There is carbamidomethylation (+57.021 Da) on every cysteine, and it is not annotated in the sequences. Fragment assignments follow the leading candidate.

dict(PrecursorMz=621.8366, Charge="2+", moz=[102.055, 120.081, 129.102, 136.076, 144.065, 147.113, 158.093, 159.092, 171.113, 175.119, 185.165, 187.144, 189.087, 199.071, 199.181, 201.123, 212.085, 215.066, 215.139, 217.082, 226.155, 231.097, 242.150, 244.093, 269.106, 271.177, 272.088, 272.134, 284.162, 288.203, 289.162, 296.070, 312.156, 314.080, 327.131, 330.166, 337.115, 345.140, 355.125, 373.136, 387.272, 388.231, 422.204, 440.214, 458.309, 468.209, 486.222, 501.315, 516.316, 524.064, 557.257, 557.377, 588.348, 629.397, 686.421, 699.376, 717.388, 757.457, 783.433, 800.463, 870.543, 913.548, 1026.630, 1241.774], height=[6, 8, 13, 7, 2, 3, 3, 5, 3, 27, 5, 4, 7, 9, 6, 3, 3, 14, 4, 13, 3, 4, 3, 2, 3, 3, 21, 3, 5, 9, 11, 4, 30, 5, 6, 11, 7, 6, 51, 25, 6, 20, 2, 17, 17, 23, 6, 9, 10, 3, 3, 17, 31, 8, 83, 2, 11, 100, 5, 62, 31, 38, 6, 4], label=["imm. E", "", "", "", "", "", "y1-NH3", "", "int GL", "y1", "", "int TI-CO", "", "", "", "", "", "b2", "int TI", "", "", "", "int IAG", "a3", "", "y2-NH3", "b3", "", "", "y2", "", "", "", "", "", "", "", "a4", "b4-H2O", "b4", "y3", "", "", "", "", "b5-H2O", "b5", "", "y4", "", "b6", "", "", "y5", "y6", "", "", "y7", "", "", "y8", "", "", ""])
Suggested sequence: (fo)-DAGTIAGLEVLR
Estimated confidence: 85%
Lower-ranked matches: something unlisted (15%)
Error: -2.3 ppm | Matched intensity: 52% | Bonds covered: 10 of 11 | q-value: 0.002 | Precursor neutral mass: 1241.659 Da | Order not fixed by the main ion series: D1-A2

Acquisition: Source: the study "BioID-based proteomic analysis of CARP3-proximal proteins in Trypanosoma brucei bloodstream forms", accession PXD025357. Organism: Trypanosoma brucei. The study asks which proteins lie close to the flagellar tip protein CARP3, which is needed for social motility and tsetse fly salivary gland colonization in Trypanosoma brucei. Sample details: material: cells; time: bloodstream form. Proteins were proteolysed with trypsin. Data acquired on Q Exactive. Where isotope peaks gave a fragment's charge, it was converted to its singly charged m/z.